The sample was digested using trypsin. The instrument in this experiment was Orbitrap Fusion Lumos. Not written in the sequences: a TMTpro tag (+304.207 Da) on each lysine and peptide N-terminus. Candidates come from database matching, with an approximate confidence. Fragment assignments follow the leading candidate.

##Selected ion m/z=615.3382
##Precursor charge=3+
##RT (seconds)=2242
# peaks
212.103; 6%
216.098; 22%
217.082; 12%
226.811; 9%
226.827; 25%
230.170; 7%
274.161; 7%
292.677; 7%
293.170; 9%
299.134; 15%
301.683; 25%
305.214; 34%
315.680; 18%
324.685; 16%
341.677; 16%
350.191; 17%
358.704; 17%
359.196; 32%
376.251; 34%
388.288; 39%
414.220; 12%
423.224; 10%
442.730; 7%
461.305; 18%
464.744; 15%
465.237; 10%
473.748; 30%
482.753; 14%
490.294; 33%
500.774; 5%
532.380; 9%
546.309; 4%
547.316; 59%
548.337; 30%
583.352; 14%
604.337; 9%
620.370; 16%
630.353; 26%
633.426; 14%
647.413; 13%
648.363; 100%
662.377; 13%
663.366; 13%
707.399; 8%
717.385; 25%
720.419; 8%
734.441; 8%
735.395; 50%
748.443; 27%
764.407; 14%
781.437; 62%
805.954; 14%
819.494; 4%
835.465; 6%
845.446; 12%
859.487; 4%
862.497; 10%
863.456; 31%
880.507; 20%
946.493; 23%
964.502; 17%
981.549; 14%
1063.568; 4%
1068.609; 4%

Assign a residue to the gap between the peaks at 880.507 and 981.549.
Measured gap 101.042 versus residue mass 101.048: a match to threonine (T).

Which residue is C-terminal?
T, that is, threonine.

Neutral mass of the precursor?
The expression (m/z − 1.00728) × 3 evaluates to 1842.993 Da.

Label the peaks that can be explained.
mz,ion
781.437,y4
880.507,y5
981.549,y6
376.251,b1
490.294,b2
547.316,b3
648.363,b4
735.395,b5
863.456,b6
964.502,b7
1063.568,b8
748.443,b9^2
805.954,b10^2
216.098,y2-H2O
217.082,y2-NH3
764.407,y4-NH3
862.497,y5-H2O
546.309,y7-H2O^2
630.353,b4-H2O
717.385,b5-H2O
845.446,b6-H2O
946.493,b7-H2O
620.370,a4
707.399,a5
532.380,int VK
548.337,int KD
633.426,int TVK
662.377,int KDN
305.214,cleaved tag

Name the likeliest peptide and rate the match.
ANGTSQTVKDNT
Match confidence: 99%

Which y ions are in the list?
y4, y5 and y6.

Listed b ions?
b1, b2, b3, b4, b5, b6, b7, b8, b9 and b10.